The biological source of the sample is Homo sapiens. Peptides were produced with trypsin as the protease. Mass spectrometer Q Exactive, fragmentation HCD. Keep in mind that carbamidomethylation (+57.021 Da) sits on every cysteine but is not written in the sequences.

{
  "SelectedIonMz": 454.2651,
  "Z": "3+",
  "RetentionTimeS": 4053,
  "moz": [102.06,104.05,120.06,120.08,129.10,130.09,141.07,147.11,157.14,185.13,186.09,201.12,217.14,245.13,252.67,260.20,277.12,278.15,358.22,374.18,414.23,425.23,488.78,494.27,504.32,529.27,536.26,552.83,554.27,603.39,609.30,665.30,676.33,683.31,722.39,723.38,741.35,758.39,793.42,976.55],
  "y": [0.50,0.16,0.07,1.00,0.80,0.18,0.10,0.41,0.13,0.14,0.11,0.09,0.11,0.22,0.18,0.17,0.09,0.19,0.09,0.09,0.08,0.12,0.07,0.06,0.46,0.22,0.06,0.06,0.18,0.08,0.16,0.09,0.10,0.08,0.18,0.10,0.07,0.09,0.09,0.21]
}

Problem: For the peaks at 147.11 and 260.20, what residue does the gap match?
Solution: The two peaks differ by 113.09; this matches leucine or isoleucine (L/I), residue mass 113.08.

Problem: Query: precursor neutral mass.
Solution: It comes to 1359.773 Da, via (m/z − 1.00728) × 3.

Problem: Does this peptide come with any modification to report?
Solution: No reportable modification.

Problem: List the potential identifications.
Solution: ANAKPFEVPFLK
Estimated probability: 99%

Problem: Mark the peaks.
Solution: 102.06 is immonium E | 120.08 is immonium F | 129.10 is y1-H2O | 130.09 is y1-NH3 | 147.11 is y1 | 186.09 is b2 | 217.14 is int(PF-CO) | 245.13 is int(PF) | 252.67 is y4++ | 260.20 is y2 | 277.12 is int(FE) | 358.22 is int(PFL) | 374.18 is int(PFE) | 488.78 is y8++ | 504.32 is y4 | 552.83 is y9++ | 603.39 is y5 | 741.35 is b7-NH3 | 758.39 is b7 | 976.55 is y8

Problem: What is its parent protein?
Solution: ADP-sugar pyrophosphatase (NUDT5, Q9UKK9), residues 207 to 218.

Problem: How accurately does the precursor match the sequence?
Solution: Taking 454.2590 as the calculated m/z, the error equals +13.5 ppm.

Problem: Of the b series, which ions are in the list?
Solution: b2 and b7.